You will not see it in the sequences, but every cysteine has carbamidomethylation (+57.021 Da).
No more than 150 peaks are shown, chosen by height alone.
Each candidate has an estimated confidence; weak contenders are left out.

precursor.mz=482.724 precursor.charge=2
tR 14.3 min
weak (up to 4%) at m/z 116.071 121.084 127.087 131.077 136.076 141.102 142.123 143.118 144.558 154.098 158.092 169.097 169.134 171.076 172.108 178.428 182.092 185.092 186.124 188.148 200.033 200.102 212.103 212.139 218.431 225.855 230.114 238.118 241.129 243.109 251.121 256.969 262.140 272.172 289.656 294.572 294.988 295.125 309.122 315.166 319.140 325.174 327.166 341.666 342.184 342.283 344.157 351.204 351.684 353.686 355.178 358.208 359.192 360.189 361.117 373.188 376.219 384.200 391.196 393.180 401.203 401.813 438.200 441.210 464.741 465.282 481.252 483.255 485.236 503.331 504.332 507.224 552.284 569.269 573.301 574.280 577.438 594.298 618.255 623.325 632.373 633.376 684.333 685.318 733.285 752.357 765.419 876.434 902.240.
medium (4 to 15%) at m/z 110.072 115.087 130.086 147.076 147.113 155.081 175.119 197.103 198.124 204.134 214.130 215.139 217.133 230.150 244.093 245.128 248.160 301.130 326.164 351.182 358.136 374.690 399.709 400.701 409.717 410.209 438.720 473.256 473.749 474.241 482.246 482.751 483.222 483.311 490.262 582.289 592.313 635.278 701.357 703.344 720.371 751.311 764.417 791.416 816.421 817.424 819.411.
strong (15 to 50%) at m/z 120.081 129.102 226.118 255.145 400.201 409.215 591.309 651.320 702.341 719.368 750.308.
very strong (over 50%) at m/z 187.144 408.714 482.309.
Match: TIDQNMDK (99%)
Calculated mass: 963.4331 Da | Matched intensity: 15% | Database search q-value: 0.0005 | From protein: Glutamate decarboxylase (A0A0F7SPA8) | Organism: Phaffia rhodozyma | Order not shown by the fragments: T1-I2
Marked peaks:
y1	147.113
y2	262.140
y3	393.180
y4	507.224
y5	635.278
y6	750.308
b2	215.139
y1-H2O	129.102
y1-NH3	130.086
y5-NH3	618.255
y6-NH3	733.285
a2	187.144
a2 M+1	188.148
y6 M+1	751.311

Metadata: The sample analysed here came from Phaffia rhodozyma. Experimental condition: strain: CBS 6938; material: cells; time: 12 h culture; extract: K-ε-GG ubiquitin remnant peptide enrichment. Digested with trypsin. Spectra from Q Exactive HF-X, fragmentation method HCD.